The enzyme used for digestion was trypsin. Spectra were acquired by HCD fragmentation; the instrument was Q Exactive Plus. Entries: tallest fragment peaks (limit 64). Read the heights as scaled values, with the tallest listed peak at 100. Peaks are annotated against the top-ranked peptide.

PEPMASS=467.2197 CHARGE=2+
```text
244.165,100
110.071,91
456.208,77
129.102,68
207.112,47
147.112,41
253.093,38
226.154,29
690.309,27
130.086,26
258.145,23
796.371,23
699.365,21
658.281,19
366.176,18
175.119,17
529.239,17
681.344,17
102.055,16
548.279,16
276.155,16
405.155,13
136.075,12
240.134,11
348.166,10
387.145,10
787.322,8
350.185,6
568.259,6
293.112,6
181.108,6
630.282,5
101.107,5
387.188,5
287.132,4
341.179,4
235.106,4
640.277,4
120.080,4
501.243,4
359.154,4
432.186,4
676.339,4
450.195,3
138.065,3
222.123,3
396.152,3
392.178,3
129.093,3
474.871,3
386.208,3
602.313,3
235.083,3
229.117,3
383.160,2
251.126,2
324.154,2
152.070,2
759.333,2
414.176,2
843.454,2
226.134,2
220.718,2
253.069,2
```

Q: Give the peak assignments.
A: 147.112 -> y1, 276.155 -> y2, 568.259 -> y4, 681.344 -> y5, 341.179 -> y5++, 796.371 -> y6, 253.093 -> b2, 366.176 -> b3, 529.239 -> b4, 658.281 -> b5, 787.322 -> b6, 129.102 -> y1-H2O, 130.086 -> y1-NH3, 258.145 -> y2-H2O, 387.188 -> y3-H2O, 235.083 -> b2-H2O, 348.166 -> b3-H2O, 640.277 -> b5-H2O, 501.243 -> a4, 759.333 -> a6, 229.117 -> internal DL, 293.112 -> internal YE, 392.178 -> internal DLY, 101.107 -> imm. K, 102.055 -> imm. E, 110.071 -> imm. H, 136.075 -> imm. Y

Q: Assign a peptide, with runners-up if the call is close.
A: HDLYEEK (0.99)

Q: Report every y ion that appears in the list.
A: y1, y2, y4, y5 and y6.